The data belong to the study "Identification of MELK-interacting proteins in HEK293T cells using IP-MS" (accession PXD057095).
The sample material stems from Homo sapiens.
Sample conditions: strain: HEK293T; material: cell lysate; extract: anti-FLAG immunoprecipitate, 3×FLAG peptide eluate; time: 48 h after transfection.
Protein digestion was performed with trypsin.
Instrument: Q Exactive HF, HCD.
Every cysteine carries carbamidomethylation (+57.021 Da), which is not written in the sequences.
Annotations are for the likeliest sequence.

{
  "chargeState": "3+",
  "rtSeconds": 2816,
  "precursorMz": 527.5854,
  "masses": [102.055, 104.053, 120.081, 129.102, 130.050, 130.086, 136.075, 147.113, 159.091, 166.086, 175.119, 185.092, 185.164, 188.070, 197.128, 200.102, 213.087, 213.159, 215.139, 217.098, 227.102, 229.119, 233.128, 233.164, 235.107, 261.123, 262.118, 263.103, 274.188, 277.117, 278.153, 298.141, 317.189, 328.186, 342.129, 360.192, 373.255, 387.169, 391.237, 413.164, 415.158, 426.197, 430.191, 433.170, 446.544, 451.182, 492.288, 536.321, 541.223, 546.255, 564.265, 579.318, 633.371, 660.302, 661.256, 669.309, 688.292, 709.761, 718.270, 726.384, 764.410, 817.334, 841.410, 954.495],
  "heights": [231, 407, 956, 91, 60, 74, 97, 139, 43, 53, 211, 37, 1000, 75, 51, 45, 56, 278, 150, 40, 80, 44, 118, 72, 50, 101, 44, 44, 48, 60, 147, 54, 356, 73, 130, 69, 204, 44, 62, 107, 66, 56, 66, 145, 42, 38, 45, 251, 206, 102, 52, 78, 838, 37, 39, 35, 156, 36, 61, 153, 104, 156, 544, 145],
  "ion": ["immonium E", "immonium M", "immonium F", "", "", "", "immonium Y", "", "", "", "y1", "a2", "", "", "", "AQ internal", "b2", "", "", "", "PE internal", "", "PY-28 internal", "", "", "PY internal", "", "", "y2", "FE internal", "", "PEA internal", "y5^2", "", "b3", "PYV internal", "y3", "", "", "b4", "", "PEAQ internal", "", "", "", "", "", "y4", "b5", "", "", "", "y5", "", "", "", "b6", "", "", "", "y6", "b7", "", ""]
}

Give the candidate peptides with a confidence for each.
{"DPEAQFEMPYVVR": "firm, 99%"}

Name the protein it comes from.
Protein arginine N-methyltransferase 5 (PRMT5, O14744), residues 493 to 505.